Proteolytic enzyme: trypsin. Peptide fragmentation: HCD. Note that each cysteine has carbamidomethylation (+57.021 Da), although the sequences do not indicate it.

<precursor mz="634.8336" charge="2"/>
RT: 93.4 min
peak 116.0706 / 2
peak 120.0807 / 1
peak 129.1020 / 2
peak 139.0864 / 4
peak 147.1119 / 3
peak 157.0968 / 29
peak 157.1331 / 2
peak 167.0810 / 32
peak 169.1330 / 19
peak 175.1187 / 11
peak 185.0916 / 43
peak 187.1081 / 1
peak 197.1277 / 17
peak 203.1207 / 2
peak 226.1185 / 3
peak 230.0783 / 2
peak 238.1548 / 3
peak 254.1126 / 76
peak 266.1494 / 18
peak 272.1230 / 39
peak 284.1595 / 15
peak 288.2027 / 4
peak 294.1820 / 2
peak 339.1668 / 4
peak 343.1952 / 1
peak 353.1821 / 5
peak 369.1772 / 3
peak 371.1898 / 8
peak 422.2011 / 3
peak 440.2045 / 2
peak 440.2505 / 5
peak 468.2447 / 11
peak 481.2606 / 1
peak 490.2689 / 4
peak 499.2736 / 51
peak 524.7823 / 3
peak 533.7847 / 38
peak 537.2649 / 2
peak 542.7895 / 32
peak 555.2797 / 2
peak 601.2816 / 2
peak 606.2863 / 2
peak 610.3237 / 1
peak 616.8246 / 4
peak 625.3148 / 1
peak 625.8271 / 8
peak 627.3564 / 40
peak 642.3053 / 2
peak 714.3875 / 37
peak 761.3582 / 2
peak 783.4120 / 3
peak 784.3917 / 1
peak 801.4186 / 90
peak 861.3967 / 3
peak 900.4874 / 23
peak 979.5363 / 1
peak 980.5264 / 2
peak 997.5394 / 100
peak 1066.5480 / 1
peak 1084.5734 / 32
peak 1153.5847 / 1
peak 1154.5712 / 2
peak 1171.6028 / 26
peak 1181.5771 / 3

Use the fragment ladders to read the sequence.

Converting the precursor at m/z 634.8336 (2+) to neutral mass gives 1267.653 Da.

The y ions, taken from the C-terminus, build up from water plus a proton (19.018):
y1 175.1187: +156.1009 = R
y2 288.2027: +113.0840 = L/I
y ion 627.3564: +339.1537 = residues not identified by this step
y ion 714.3875: +87.0311 = S
y ion 801.4186: +87.0311 = S
y ion 900.4874: +99.0688 = V
y ion 997.5394: +97.0520 = P
y ion 1084.5734: +87.0340 = S
y ion 1171.6028: +87.0294 = S
Delta mass, final y ion to intact peptide (MH+): 97.06 = P

b series, N-terminal end first, starting from the mass of a proton (1.007):
b2 185.0916: +184.0843 = a gap consistent with P + S
b3 272.1230: +87.0314 = S
b4 369.1772: +97.0542 = P
b5 468.2447: +99.0675 = V
b6 555.2797: +87.0350 = S
b7 642.3053: +87.0256 = S

So far the sequence reads PSSPVSS<339.1537>LR, with masses in place of the unread parts. Any L could be I.

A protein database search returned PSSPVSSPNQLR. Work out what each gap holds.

- PNQ: calculated 339.154, observed 339.1537
Peptide mass: 1267.652 Da (calculated).

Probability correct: 99%
Marked peaks: [(157.0968, "a2"), (167.0810, "b2-18"), (169.1330, "int PV-28"), (175.1187, "y1"), (185.0916, "b2"), (187.1081, "int VS"), (197.1277, "int PV"), (254.1126, "b3-18"), (266.1494, "int SPV-18"), (272.1230, "b3"), (284.1595, "int SPV"), (288.2027, "y2"), (369.1772, "b4"), (371.1898, "int SSPV"), (440.2505, "a5"), (468.2447, "b5"), (490.2689, "y9-18^2"), (499.2736, "y9^2"), (533.7847, "y10-18^2"), (537.2649, "b6-18"), (542.7895, "y10^2"), (555.2797, "b6"), (610.3237, "y5-17"), (625.8271, "p-18^2"), (627.3564, "y5"), (642.3053, "b7"), (714.3875, "y6"), (783.4120, "y7-18"), (784.3917, "y7-17"), (801.4186, "y7"), (900.4874, "y8"), (979.5363, "y9-18"), (997.5394, "y9"), (1084.5734, "y10"), (1153.5847, "y11-18"), (1154.5712, "y11-17"), (1171.6028, "y11")]